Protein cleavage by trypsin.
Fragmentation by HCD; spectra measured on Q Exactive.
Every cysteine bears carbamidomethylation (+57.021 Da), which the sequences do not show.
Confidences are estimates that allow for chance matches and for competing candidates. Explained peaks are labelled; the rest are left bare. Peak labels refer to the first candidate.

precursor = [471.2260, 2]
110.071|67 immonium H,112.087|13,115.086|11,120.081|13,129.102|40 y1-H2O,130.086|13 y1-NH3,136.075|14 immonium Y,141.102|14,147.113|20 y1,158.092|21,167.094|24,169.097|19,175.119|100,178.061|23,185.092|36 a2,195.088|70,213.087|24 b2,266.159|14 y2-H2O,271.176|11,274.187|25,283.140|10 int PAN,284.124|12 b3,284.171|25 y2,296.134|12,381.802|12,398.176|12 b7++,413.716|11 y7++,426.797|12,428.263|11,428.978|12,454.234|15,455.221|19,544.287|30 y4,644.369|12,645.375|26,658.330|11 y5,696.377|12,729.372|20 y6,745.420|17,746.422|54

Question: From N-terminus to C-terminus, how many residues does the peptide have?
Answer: 8 residues long.

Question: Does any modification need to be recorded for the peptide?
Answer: No, there is none to report.

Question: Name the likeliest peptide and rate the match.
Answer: DPANPYHK
P(correct): 99%
Could also be: -